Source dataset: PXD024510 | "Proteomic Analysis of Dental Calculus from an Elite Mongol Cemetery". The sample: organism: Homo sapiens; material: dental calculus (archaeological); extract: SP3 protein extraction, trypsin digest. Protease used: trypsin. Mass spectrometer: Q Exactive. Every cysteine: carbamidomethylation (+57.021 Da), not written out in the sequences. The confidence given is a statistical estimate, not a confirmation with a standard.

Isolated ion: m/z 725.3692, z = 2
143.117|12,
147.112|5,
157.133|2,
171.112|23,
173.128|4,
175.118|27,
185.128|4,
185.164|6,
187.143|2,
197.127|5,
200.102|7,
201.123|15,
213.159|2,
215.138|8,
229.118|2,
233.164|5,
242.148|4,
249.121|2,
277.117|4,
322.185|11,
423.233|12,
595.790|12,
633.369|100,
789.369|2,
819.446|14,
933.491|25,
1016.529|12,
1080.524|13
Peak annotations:
175.118: y1 +R
322.185: y2 +F
423.233: y3 +T
633.369: y5 +PL
819.446: y6 +W
933.491: y7 +N
1080.524: y8 +M[Oxidation]
171.112: b2 +VA
242.148: b3 +A
1016.529: y8-64
595.790: y9-18(2+)
143.117: a2
187.143: internal-LT-28
197.127: internal-LT-18
200.102: internal-AQ
215.138: internal-LT
249.121: internal-TF
Possible peptides:
  VAAQM[Oxidation]NWPLTFR	99%
Monoisotopic mass: 1448.7235 Da; Backbone bonds with an ion: 9 of 11; Neutral mass: 1448.724 Da